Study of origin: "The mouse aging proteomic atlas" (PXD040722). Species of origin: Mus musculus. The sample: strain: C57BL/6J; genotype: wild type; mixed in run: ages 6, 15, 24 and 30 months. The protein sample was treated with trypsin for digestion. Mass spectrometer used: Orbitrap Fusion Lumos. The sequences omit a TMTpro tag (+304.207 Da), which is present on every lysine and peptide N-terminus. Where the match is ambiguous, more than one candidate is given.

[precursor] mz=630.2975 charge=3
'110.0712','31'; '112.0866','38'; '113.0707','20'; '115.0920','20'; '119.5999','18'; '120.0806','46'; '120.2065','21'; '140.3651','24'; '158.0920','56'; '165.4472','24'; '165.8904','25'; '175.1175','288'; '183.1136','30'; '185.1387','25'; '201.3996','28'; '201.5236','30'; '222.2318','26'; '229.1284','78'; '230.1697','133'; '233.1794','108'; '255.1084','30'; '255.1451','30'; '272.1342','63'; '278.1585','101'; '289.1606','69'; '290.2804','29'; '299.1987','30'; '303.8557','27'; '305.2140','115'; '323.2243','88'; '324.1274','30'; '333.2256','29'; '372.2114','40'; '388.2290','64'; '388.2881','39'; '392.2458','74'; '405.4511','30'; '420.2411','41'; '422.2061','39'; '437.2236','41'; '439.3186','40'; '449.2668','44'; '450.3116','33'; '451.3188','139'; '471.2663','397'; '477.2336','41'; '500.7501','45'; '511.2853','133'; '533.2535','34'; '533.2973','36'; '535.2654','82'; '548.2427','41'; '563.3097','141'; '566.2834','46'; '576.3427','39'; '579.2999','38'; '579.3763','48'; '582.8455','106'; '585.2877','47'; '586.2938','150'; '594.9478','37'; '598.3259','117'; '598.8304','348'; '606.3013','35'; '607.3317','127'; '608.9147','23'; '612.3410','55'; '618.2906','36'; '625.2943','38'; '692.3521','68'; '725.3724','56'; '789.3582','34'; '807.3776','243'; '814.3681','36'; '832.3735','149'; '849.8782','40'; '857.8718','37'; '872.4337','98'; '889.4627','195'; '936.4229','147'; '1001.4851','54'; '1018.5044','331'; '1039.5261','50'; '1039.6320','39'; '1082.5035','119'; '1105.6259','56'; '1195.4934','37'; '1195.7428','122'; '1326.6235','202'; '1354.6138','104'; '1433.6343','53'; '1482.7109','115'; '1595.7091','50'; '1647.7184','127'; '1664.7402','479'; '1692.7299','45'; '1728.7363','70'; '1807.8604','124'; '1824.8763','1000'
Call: SGNEDEFRDM(ox)VNR
Confidence: 99%
Other possibilities: -
Formula: C70[13C]7H122N22[15N]2O29S
Backbone bonds with an ion: 10 of 12
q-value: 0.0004
Protein's organism: Mus musculus
Order taken from the database: F7-D9
Annotated peaks: [(112.0866, "Imm-R-NH3"), (120.0806, "Imm-F"), (158.0920, "y1-NH3"), (175.1175, "y1"), (272.1342, "y2-NH3"), (289.1606, "y2"), (305.2140, "whole tag"), (388.2290, "y3"), (392.2458, "b1"), (449.2668, "b2"), (471.2663, "y4-CH4SO"), (477.2336, "y7++"), (535.2654, "y4"), (563.3097, "b3"), (586.2938, "y5-CH4SO"), (692.3521, "b4"), (807.3776, "b5"), (889.4627, "y7-CH4SO"), (936.4229, "b6"), (1018.5044, "y8-CH4SO"), (1082.5035, "y8"), (1326.6235, "a9"), (1354.6138, "b9"), (1433.6343, "y12-CH4SO")]